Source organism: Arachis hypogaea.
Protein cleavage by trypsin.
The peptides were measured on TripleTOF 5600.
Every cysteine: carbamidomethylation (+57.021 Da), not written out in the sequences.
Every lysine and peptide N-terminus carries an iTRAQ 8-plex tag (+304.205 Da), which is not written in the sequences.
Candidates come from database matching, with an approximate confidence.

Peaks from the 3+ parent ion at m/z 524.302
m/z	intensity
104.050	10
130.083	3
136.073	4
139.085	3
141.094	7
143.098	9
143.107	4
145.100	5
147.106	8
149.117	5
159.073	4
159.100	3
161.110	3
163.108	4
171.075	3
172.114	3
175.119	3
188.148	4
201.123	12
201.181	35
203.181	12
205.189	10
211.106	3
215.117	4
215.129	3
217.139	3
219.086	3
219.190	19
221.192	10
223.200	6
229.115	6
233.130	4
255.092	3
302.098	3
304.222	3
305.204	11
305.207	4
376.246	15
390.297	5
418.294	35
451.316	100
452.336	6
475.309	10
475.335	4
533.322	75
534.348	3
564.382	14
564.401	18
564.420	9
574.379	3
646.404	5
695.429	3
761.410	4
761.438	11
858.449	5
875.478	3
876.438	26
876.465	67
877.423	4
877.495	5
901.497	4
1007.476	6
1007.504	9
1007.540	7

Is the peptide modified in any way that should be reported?
No, none.

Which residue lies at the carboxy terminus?
That is lysine (K).

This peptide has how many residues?
8 amino acid residues.

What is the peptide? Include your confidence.
- LDLDDMIK	99%

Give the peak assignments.
y1 (451.316), b2 (533.322), b5 (876.465), b1 (418.294), y2 (564.401), int(DL-CO) (201.123), b4 (761.438), M immonium (104.050), b6 (1007.504), int(DL) (229.115), b3 (646.404), b5-H2O (858.449), a1 (390.297), y3 (695.429)

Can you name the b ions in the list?
b1, b2, b3, b4, b5 and b6.

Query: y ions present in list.
y1, y2 and y3.